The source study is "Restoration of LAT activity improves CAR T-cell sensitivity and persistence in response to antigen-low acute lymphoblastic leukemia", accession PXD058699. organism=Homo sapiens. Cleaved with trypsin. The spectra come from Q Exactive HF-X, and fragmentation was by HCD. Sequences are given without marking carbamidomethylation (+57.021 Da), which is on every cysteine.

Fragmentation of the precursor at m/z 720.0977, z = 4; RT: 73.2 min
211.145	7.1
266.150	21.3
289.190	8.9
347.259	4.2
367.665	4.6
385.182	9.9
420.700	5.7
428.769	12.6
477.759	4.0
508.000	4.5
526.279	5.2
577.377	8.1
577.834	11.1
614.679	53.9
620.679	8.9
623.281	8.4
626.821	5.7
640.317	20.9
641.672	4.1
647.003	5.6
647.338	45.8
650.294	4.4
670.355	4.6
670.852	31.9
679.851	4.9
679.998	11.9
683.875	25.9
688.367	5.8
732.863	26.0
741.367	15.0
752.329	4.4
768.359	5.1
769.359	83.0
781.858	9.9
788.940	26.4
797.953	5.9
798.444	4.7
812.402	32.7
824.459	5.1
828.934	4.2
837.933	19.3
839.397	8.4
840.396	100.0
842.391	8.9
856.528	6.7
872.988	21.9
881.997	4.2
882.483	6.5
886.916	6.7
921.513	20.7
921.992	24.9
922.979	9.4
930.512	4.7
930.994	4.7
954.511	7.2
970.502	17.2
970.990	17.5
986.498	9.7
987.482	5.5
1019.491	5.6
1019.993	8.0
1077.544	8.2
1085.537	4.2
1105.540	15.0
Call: R(+6)DFTNEAPPAPLPDASAS(ph)PLS(ph)PHR(+6)R(+6) [moderate]; else R(+6)DFTNEAPPAPLPDAS(ph)ASPLS(ph)PHR(+6)R(+6) [very low]
Taxon: Homo sapiens
Fragment ions, taking the likeliest candidate: 577.377: y4, 289.190: y4^2, 954.511: y7 +PLS(ph), 477.759: y7^2, 781.858: y13^2, 886.916: y15^2 +PL, 1019.491: y18^2 +PPA, 679.998: y18^3, 526.279: b4, 640.317: b5 +N, 769.359: b6 +E, 385.182: b6^2, 840.396: b7 +A, 420.700: b7^2, 1105.540: b10 +PPA, 856.528: y7-H3PO4, 428.769: y7-H3PO4^2, 626.821: y11-H3PO4^2, 732.863: y13-H3PO4^2, 837.933: y15-H3PO4^2, 970.502: y18-H3PO4^2, 752.329: b6-NH3, 741.367: a6, 812.402: a7, 1077.544: a10, 211.145: PL internal, 266.150: APP internal, 1019.993: y18^2 isotope